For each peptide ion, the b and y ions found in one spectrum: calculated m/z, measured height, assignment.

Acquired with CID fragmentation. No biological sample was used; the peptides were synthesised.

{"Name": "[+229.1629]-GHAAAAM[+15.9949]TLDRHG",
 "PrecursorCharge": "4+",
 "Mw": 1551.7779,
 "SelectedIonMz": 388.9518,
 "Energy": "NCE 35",
 "ions": [[698.358, 94, "y6"], [637.362, 31, "b5"], [597.310, 125, "y5"], [592.800, 94, "b10++"], [566.325, 62, "b4"], [565.275, 250, "y11++"], [529.756, 656, "y10++"], [495.288, 156, "b3"], [494.237, 843, "y9++"], [493.256, 62, "b12+++"], [484.226, 999, "y4"], [478.745, 593, "b8++"], [458.719, 94, "y8++"], [447.570, 62, "b11+++"], [428.221, 312, "b7++"], [424.251, 718, "b2"], [423.200, 94, "y7++"], [377.185, 156, "y11+++"], [354.703, 406, "b6++"], [349.683, 94, "y6++"], [319.185, 312, "b5++"], [299.159, 62, "y5++"], [287.192, 31, "b1"], [283.666, 312, "b4++"], [282.469, 31, "y7+++"], [248.147, 406, "b3++"], [213.098, 437, "y2"], [185.103, 125, "y3++"]]}

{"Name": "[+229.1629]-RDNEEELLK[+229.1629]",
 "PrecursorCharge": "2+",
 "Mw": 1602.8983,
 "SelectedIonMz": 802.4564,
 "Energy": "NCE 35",
 "ions": [[1228.637, 666, "b8"], [1218.641, 666, "y8"], [1115.553, 274, "b7"], [1103.615, 999, "y7"], [1002.469, 803, "b6"], [989.572, 137, "y6"], [873.426, 705, "b5"], [860.529, 725, "y5"], [744.384, 646, "b4"], [731.486, 764, "y4"], [615.341, 294, "b3"], [614.822, 39, "b8++"], [609.824, 39, "y8++"], [602.444, 940, "y3"], [558.280, 118, "b7++"], [552.311, 39, "y7++"], [501.738, 118, "b6++"], [501.298, 411, "b2"], [495.289, 20, "y6++"], [489.360, 392, "y2"], [437.217, 20, "b5++"], [386.271, 411, "b1"], [376.276, 901, "y1"]]}

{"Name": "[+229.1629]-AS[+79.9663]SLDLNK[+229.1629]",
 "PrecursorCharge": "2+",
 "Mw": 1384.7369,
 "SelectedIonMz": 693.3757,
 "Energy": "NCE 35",
 "ions": [[1085.544, 40, "y7"], [1010.476, 100, "b7"], [918.546, 569, "y6"], [896.433, 70, "b6"], [831.514, 170, "y5"], [783.349, 340, "b5"], [718.430, 260, "y4"], [668.322, 130, "b4"], [603.403, 999, "y3"], [555.238, 30, "b3"], [543.276, 20, "y7++"], [490.319, 160, "y2"], [468.206, 80, "b2"], [459.777, 20, "y6++"], [416.260, 70, "y5++"], [376.276, 310, "y1"], [359.718, 10, "y4++"], [301.207, 160, "b1"]]}

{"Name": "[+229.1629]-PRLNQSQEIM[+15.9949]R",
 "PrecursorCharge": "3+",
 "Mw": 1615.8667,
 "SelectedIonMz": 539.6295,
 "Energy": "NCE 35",
 "ions": [[721.885, 166, "b10++"], [648.367, 166, "b9++"], [591.825, 999, "b8++"], [527.304, 166, "b7++"]]}

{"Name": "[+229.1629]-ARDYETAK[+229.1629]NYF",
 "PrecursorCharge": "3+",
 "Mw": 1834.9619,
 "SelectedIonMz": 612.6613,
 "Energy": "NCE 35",
 "ions": [[1264.641, 219, "y8"], [1101.578, 24, "y7"], [1036.526, 73, "b7"], [972.535, 292, "y6"], [965.489, 24, "b6"], [871.488, 219, "y5"], [864.441, 73, "b5"], [835.949, 195, "b10++"], [800.450, 219, "y4"], [768.388, 49, "y10++"], [754.417, 341, "b9++"], [735.399, 49, "b4"], [697.396, 414, "b8++"], [690.338, 73, "y9++"], [572.335, 122, "b3"], [518.767, 122, "b7++"], [483.248, 268, "b6++"], [457.308, 49, "b2"], [443.193, 24, "y3"], [432.724, 707, "b5++"], [368.203, 73, "b4++"], [329.150, 98, "y2"], [301.207, 49, "b1"], [286.671, 999, "b3++"], [229.158, 98, "b2++"]]}

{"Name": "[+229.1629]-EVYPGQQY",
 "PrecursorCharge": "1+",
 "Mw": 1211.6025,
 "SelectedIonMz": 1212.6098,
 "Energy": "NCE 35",
 "ions": [[1031.536, 460, "b7"], [903.477, 360, "b6"], [854.404, 20, "y7"], [775.419, 80, "b5"], [755.336, 250, "y6"], [718.397, 40, "b4"], [621.345, 999, "b3"], [592.273, 380, "y5"], [458.281, 280, "b2"], [359.213, 110, "b1"]]}

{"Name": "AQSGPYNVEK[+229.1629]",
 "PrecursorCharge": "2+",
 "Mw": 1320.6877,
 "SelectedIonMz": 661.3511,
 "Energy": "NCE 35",
 "ions": [[1122.599, 272, "y8"], [1035.567, 182, "y7"], [978.546, 227, "y6"], [946.427, 136, "b9"], [881.493, 45, "y5"], [817.384, 182, "b8"], [718.315, 318, "b7"], [625.833, 136, "y9++"], [604.273, 636, "b6"], [561.803, 999, "y8++"], [518.287, 227, "y7++"], [505.318, 999, "y2"], [489.777, 227, "y6++"], [376.276, 590, "y1"], [287.135, 45, "b3"]]}

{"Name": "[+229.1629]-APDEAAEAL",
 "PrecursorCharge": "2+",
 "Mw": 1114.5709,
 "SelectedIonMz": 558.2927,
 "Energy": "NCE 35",
 "ions": [[984.484, 167, "b8"], [913.446, 999, "b7"], [784.404, 333, "b6"], [713.367, 333, "b5"], [332.182, 83, "y3"], [203.139, 333, "y2"]]}

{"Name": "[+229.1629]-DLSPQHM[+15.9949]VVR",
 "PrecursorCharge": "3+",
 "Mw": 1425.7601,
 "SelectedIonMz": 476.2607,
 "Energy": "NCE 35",
 "ions": [[770.425, 375, "b5"], [657.350, 500, "y5"], [626.831, 375, "b9++"], [577.297, 250, "b8++"], [545.313, 500, "b3"], [527.763, 500, "b7++"], [520.291, 500, "y4"], [458.281, 624, "b2"], [454.245, 999, "b6++"], [441.734, 500, "y7++"], [373.256, 375, "y3"], [329.179, 375, "y5++"], [175.119, 125, "y1"]]}